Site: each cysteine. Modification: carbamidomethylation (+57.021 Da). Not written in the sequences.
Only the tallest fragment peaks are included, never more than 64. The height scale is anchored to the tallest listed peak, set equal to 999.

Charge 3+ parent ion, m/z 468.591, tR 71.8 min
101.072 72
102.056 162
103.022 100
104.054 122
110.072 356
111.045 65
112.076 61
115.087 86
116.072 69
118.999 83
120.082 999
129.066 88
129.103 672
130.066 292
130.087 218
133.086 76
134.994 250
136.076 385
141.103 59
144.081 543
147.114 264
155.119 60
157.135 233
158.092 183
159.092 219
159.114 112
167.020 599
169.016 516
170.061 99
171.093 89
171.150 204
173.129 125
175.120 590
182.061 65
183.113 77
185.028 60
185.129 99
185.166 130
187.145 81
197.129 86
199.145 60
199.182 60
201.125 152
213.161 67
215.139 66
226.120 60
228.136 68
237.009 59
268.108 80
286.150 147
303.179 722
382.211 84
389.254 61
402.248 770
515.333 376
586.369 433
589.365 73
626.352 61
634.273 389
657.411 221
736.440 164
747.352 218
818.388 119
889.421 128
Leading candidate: KAMMGDIAALVGAR, probability 0.99
Explained intensity: 34%
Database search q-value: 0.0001
From protein: Chaperonin GroEL (groEL, Q1PZK4)
Position in protein: 286-299
Organism: Kuenenia stuttgartiensis
Neutral mass: 1402.751 Da
Order not fixed by the main ion series: K1-D6, G12-A13
Labelled peaks: 402.248 -> y4, 303.179 -> y3, 175.120 -> y1, 586.369 -> y6, 634.273 -> b6, 515.333 -> y5, 657.411 -> y7, 747.352 -> b7, 158.092 -> y1-NH3, 286.150 -> y3-NH3, 889.421 -> b9, 104.054 -> imm M, 818.388 -> b8, 183.113 -> b2-NH3, 228.136 -> VGA internal

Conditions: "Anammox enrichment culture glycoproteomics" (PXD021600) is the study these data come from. The study's record names Candidatus Kuenenia stuttgartensis and Candidatus Brocadia sapporoensis. Sample details: material: enrichment culture biomass. Cleaved with trypsin. Spectra were acquired by HCD fragmentation; the instrument was Q Exactive.